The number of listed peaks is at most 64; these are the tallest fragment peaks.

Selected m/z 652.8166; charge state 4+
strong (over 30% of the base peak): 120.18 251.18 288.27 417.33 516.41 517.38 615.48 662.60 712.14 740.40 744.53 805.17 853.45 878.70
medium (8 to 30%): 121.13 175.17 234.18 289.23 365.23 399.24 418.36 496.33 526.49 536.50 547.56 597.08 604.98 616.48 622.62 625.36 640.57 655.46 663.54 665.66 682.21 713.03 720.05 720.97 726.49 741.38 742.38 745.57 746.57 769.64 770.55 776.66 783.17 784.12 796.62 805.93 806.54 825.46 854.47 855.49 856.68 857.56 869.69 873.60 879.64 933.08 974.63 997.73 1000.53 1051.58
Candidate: LHNMEDLFGEVMVPTEEVVEIR with a sodium ion in place of a proton (+21.982 Da); the site is not settled
Conf.: 90%
Marked peaks:
120.18 → F immonium
175.17 → y1
251.18 → b2
288.27 → y2
365.23 → b3
417.33 → y3
418.36 → y3 13C
496.33 → b4
516.41 → y4
517.38 → y4 13C
536.50 → y9^2
604.98 → b10^2
615.48 → y5
616.48 → y5 13C
625.36 → b5
720.05 → b12^2
726.49 → y6-H2O
740.40 → b6
741.38 → b6 13C
744.53 → y6
745.57 → y6 13C
769.64 → b13^2
776.66 → y13^2
805.17 → y14^2
825.46 → a7
853.45 → b7
854.47 → b7 13C
869.69 → y15-H2O^2
873.60 → y7
878.70 → y15^2
933.08 → b16^2
974.63 → y8
997.73 → b17^2
1000.53 → b8

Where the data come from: Digested with trypsin. Acquisition: HCD on Orbitrap Fusion. Fragments were measured at unit resolution, so match them within 0.5 m/z.